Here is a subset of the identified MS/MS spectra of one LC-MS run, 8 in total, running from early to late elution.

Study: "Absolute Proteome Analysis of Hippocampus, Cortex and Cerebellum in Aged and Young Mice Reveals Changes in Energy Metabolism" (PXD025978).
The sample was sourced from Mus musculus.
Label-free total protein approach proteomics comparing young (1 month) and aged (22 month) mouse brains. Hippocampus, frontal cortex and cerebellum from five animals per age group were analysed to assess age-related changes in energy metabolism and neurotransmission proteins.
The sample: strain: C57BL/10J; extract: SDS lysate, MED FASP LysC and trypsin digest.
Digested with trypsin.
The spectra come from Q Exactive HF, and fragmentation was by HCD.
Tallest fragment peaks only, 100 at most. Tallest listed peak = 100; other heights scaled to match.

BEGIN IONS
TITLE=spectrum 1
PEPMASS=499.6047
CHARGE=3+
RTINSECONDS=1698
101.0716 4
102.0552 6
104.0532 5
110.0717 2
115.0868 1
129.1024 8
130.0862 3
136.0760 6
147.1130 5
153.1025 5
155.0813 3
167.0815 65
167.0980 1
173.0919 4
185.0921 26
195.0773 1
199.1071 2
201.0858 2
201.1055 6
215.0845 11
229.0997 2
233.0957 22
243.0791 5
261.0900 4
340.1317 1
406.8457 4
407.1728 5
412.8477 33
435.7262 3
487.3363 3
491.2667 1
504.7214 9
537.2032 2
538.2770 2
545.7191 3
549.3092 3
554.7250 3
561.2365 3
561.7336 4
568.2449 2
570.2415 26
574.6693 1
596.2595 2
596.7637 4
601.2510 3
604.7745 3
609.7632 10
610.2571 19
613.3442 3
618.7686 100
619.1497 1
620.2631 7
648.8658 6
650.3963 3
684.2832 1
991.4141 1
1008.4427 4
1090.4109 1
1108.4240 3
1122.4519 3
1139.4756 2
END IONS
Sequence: EAAQRYQYALRK
Est. probability: 90%
Competing matches: none found
Calculated mass: 1495.7896 Da; Matched intensity: 12%
Explained peaks:
- immonium Q, 101.0716
- a1, 102.0552
- y1-H2O, 129.1024
- y1-NH3, 130.0862
- immonium Y, 136.0760
- y1, 147.1130
- a2, 173.0919
- b2, 201.0858
- y4, 487.3363
- b5-H2O, 538.2770
- y8++, 549.3092
- y9++, 613.3442
- y10++, 648.8658
- y5, 650.3963

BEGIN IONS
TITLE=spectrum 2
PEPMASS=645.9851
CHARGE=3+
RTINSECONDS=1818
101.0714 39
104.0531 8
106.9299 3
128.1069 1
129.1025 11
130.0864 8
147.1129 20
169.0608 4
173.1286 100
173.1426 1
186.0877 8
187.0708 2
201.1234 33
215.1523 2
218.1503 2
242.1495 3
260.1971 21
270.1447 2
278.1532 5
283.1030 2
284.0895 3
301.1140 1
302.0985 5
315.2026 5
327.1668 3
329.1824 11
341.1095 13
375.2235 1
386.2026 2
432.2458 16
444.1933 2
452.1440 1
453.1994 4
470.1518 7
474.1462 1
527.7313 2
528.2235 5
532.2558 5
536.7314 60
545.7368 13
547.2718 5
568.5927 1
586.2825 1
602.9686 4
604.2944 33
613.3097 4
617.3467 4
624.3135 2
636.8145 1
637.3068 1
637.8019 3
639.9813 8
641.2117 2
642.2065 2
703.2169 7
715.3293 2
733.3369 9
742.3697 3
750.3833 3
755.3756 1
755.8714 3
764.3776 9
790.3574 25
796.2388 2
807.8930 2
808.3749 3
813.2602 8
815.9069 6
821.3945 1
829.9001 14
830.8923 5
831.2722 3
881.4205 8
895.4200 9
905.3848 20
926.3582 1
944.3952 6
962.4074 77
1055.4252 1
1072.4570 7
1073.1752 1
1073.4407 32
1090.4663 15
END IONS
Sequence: ENRTSTPVRSPGGSTMMK
Est. probability: 90%
Competing matches: none found
Calculated mass: 1934.9302 Da; Matched intensity: 16%
Explained peaks:
- immonium M, 104.0531
- y1-H2O, 129.1025
- y1-NH3, 130.0864
- y1, 147.1129
- y2, 278.1532
- y17+++, 602.9686
- y12++, 624.3135
- p-H2O+++, 639.9813
- b15-H2O++, 755.3756
- b15-NH3++, 755.8714
- b15++, 764.3776
- y8-H2O, 790.3574
- y8, 808.3749
- b16-NH3++, 821.3945
- b16++, 829.9001
- b17++, 895.4200
Looks chimeric with: SIQGDGEGDGDLK, 2+, precursor 645.79. Ions: b2 201.1234, y2 260.1971, b3 329.1824, y3 375.2235, b4 386.2026, y4 432.2458, y5 547.2718, y6 604.2944, y7 733.3369, y9 905.3848, y10 962.4074, y11 1090.4663

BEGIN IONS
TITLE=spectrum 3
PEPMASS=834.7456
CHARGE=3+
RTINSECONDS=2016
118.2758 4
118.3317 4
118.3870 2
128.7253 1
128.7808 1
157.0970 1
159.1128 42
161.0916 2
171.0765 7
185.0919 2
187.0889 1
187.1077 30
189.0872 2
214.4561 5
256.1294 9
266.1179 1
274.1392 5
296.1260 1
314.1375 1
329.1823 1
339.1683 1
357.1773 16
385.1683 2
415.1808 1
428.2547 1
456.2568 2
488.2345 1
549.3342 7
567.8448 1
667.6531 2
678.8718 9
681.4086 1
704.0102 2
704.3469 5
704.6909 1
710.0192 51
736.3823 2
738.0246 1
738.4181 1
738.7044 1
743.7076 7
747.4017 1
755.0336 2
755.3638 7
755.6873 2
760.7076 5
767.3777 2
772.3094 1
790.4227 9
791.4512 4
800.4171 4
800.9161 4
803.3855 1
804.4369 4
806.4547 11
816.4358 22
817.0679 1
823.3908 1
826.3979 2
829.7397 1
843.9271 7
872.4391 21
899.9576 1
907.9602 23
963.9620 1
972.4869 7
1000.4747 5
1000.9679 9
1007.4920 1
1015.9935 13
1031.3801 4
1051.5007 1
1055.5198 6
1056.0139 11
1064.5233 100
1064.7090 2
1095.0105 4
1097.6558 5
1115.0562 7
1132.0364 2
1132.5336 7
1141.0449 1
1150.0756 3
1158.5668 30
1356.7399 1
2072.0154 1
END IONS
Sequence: SVSTPSEAGSQDSGDGAVGSRRGPIK
Est. probability: 90%
Competing matches: none found
Calculated mass: 2501.2106 Da; Matched intensity: 63%
Explained peaks:
- int. VG, 157.0970
- a2, 159.1128
- int. ST-CO, 161.0916
- int. ST-H2O, 171.0765
- int. PS, 185.0919
- b2, 187.1077
- int. ST, 189.0872
- b3-H2O, 256.1294
- b3, 274.1392
- int. PSE-H2O, 296.1260
- int. PSE, 314.1375
- b4-H2O, 357.1773
- int. TPSE, 415.1808
- y11++, 549.3342
- y14++, 678.8718
- y15++, 736.3823
- y16++, 800.4171
- y16++ M+1, 800.9161
- y17++, 843.9271
- y18++, 872.4391
- y19++, 907.9602
- y20-NH3++, 963.9620
- y20++, 972.4869
- y21-NH3++, 1007.4920
- y21++, 1015.9935
- y22-H2O++, 1055.5198
- y22-NH3++, 1056.0139
- y22++, 1064.5233
- y11, 1097.6558
- y23++, 1115.0562
- y24++, 1158.5668
- y14, 1356.7399

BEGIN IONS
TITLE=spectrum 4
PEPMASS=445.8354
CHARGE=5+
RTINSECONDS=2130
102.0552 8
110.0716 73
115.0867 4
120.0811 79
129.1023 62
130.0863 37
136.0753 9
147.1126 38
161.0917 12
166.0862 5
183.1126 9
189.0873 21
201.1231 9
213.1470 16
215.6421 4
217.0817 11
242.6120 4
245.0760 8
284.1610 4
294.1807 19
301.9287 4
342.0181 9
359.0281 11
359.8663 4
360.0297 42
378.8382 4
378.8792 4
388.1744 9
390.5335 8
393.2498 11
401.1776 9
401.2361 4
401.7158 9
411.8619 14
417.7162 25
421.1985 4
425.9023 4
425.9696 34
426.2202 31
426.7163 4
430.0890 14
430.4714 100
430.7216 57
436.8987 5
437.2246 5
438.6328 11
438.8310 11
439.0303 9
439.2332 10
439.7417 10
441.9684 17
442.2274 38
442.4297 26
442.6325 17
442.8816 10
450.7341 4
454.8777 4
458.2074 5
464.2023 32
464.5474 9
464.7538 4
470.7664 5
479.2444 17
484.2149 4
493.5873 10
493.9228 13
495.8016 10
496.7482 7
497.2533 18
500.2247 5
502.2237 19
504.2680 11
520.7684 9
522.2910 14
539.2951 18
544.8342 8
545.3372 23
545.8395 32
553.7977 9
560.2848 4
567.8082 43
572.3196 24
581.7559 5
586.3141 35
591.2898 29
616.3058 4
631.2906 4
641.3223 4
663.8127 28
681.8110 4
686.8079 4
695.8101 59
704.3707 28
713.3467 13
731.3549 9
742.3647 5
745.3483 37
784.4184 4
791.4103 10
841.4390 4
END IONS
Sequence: TRSLPDRTPFHTSLHSGTSK
Est. probability: 90%
Competing matches: none found
Calculated mass: 2224.1349 Da; Matched intensity: 27%
Explained peaks:
- immonium H, 110.0716
- immonium F, 120.0811
- y1-H2O, 129.1023
- y1-NH3, 130.0863
- y1, 147.1126
- b11+++, 436.8987
- int. HTSL, 439.2332
- p-H2O^5, 442.2274
- p-NH3^5, 442.4297
- p-NH3^5 M+1, 442.6325
- y5, 479.2444
- b9-NH3++, 504.2680
- b10++, 586.3141
- y6, 616.3058
Looks chimeric with: DRETM(ox)GHRYVEVFK, 4+, precursor 446.47. Ions: y2 294.1807, y3 393.2498, b3 401.1776, b4 502.2237, y4 522.2910, y6 784.4184

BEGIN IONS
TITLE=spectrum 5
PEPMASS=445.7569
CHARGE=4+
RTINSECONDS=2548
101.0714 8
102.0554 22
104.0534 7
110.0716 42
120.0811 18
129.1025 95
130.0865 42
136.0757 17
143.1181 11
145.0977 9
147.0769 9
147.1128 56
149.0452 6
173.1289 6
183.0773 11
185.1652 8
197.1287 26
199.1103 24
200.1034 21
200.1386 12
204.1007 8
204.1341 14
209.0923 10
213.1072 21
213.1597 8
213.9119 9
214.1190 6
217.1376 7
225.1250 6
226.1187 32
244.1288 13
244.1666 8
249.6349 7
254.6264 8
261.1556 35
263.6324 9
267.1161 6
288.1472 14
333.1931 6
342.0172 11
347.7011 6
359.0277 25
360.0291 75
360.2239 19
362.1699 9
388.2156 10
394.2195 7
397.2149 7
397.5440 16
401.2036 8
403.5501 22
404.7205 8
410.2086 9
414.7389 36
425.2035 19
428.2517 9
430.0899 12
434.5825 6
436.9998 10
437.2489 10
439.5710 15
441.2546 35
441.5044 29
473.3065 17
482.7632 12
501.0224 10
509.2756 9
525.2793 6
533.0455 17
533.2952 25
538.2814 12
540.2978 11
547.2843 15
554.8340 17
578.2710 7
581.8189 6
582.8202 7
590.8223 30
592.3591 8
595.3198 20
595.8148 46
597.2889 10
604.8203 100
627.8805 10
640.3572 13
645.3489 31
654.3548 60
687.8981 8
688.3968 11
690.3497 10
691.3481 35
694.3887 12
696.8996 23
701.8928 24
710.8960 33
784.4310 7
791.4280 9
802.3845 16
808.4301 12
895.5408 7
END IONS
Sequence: RMHTAVRLNEVIVNK
Est. probability: 99%
Competing matches: none found
Calculated mass: 1778.9938 Da; Matched intensity: 49%
Explained peaks:
- immonium E, 102.0554
- immonium M, 104.0534
- immonium H, 110.0716
- y1-H2O, 129.1025
- y1-NH3, 130.0865
- y1, 147.1128
- int. VI-CO, 185.1652
- b3-H2O++, 204.1007
- b3++, 213.1072
- int. VI, 213.1597
- int. VN, 214.1190
- y2-NH3, 244.1288
- b4-H2O++, 254.6264
- y2, 261.1556
- b4++, 263.6324
- b2, 288.1472
- y3, 360.2239
- a3, 397.2149
- b10+++, 403.5501
- b3, 425.2035
- p-H2O++++, 441.2546
- p-NH3++++, 441.5044
- y4, 473.3065
- b9++, 540.2978
- y10++, 592.3591
- b10-H2O++, 595.8148
- b5, 597.2889
- b10++, 604.8203
- y11++, 627.8805
- b11-H2O++, 645.3489
- b11++, 654.3548
- b12-H2O++, 701.8928
- b12++, 710.8960

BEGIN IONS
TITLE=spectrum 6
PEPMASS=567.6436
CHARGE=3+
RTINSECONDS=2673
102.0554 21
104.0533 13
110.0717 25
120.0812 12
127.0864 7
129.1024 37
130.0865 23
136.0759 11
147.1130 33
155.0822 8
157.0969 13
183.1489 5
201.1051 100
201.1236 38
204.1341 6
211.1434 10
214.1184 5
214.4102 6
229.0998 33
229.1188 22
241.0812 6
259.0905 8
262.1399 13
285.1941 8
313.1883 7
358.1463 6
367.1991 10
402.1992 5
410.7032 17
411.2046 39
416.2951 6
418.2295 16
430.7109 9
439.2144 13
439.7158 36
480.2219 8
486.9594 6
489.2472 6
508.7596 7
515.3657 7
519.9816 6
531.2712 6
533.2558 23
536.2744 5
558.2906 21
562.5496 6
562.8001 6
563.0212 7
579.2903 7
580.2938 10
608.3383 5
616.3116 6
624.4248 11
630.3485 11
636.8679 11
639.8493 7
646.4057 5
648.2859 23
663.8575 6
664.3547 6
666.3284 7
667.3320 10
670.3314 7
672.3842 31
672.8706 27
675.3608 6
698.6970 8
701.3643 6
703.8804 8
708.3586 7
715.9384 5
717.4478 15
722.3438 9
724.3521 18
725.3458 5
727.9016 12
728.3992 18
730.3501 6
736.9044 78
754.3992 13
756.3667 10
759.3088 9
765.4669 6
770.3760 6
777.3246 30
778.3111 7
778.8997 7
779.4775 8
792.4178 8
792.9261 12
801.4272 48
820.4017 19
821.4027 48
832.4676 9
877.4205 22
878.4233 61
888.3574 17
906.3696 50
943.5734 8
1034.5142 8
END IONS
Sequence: VEEAGRQVDAMVLRK
Est. probability: 99%
Competing matches: none found
Calculated mass: 1699.9039 Da; Matched intensity: 29%
Explained peaks:
- immonium E, 102.0554
- immonium M, 104.0533
- y1-H2O, 129.1024
- y1-NH3, 130.0865
- y1, 147.1130
- a2, 201.1236
- b2, 229.1188
- y3, 416.2951
- y4, 515.3657
- y11++, 636.8679
- y5, 646.4057
- y12++, 672.3842
- y6, 717.4478
- y13-H2O++, 727.9016
- y13-NH3++, 728.3992
- y13++, 736.9044
- b7, 770.3760
- y14-H2O++, 792.4178
- y14-NH3++, 792.9261
- y14++, 801.4272
- y7, 832.4676

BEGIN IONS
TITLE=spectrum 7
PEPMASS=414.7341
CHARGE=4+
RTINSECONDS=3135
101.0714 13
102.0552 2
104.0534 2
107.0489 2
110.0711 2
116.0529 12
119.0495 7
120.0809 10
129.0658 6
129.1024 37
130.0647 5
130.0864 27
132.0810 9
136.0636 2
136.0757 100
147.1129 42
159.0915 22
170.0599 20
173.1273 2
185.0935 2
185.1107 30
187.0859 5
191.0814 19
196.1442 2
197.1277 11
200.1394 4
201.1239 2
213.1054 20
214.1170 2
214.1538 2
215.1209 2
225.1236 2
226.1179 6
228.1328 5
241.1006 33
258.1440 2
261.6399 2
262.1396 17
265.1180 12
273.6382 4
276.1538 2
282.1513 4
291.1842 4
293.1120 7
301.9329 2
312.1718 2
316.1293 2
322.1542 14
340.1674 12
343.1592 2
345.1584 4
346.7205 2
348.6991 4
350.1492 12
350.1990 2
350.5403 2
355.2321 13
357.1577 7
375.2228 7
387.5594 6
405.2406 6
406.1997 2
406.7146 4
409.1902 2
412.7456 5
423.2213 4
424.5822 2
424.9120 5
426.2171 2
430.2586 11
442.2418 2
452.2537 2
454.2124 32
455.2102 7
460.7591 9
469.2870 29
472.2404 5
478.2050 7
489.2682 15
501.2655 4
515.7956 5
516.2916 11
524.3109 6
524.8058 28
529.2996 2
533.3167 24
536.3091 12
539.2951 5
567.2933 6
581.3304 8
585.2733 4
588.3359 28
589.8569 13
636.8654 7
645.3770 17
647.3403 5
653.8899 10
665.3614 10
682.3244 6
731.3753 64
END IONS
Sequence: YWQIQLDRHRLK
Est. probability: 99%
Competing matches: none found
Calculated mass: 1654.9056 Da; Matched intensity: 41%
Explained peaks:
- immonium Q, 101.0714
- immonium H, 110.0711
- y1-H2O, 129.1024
- y1-NH3, 130.0864
- immonium Y, 136.0757
- y1, 147.1129
- immonium W, 159.0915
- y3-NH3++, 200.1394
- a2, 322.1542
- y5-NH3++, 346.7205
- b2, 350.1492
- y5++, 355.2321
- int. DRH, 409.1902
- y6++, 412.7456
- y7++, 469.2870
- b3, 478.2050
- y8-H2O++, 524.3109
- y8-NH3++, 524.8058
- y8++, 533.3167
- y9++, 589.8569
- y10-NH3++, 645.3770
- y10++, 653.8899

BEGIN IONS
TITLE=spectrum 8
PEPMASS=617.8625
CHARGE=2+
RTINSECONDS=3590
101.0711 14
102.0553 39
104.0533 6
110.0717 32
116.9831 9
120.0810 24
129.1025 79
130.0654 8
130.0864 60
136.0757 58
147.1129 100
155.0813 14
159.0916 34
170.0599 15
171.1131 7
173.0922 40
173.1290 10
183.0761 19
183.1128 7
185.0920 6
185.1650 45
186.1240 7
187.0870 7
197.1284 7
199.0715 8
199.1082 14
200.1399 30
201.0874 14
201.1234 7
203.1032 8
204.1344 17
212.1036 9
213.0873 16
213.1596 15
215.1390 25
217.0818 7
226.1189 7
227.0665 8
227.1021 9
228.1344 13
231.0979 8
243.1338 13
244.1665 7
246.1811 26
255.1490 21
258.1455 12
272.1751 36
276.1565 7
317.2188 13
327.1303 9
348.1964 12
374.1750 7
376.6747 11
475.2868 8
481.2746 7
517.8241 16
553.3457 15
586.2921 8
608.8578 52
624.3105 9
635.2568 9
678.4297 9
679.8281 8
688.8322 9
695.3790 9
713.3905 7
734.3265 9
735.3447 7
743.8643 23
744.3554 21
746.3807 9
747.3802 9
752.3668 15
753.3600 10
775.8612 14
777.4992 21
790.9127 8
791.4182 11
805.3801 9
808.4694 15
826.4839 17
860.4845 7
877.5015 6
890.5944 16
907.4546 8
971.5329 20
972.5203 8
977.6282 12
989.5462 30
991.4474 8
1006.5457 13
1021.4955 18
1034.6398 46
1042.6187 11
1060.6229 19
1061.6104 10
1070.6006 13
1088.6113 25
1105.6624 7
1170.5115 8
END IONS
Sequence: EAGSIVRLYVK
Est. probability: 99%
Competing matches: none found
Calculated mass: 1233.7081 Da; Matched intensity: 54%
Explained peaks:
- a1, 102.0553
- y1-H2O, 129.1025
- y1-NH3, 130.0864
- immonium Y, 136.0757
- y1, 147.1129
- a2, 173.0922
- int. SI-CO, 173.1290
- b2-H2O, 183.0761
- int. SI-H2O, 183.1128
- int. IV-CO, 185.1650
- b2, 201.0874
- int. SI, 201.1234
- int. IV, 213.1596
- y2, 246.1811
- int. GSI, 258.1455
- b4-H2O, 327.1303
- b7-H2O++, 348.1964
- y9++, 517.8241
- y10++, 553.3457
- p-H2O++, 608.8578
- y5, 678.4297
- b7-H2O, 695.3790
- b7, 713.3905
- y6, 777.4992
- b8-H2O, 808.4694
- b8, 826.4839
- y7, 890.5944
- b9-H2O, 971.5329
- b9-NH3, 972.5203
- y8, 977.6282
- b9, 989.5462
- y9, 1034.6398
- a10, 1060.6229
- b10-H2O, 1070.6006
- b10, 1088.6113
- y10, 1105.6624